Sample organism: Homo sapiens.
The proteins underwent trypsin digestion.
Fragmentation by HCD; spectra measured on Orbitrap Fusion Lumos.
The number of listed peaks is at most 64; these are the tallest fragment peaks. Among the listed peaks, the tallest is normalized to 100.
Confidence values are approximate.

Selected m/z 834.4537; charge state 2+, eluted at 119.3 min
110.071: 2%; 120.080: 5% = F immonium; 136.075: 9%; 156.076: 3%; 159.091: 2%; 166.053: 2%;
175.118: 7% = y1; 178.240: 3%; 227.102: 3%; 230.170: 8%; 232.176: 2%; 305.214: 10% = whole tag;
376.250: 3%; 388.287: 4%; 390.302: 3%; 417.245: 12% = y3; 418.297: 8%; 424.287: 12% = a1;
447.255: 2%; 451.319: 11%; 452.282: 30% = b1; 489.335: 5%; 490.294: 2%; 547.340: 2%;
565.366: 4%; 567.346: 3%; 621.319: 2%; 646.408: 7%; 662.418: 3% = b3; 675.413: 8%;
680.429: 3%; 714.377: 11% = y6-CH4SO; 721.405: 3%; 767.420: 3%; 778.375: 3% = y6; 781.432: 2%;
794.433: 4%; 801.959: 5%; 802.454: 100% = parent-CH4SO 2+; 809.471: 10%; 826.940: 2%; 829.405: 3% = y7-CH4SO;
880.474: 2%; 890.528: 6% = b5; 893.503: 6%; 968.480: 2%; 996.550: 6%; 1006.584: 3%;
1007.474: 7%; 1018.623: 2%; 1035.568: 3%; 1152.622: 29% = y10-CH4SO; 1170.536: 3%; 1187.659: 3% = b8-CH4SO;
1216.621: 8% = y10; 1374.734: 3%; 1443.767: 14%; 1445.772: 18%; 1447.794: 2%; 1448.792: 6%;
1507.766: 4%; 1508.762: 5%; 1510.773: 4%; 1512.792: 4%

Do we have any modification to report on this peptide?
Yes, report a TMTpro tag on the N-terminus and oxidation on M6.

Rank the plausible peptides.
#1 [TMTpro]-FPLLDM[Oxidation]VDLER (98%)

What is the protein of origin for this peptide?
Haloacid dehalogenase-like hydrolase domain-containing 5 (HDHD5, Q9BXW7), residues 164 to 174.

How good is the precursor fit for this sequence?
Theory gives m/z 834.4535; the error is then +0.2 ppm.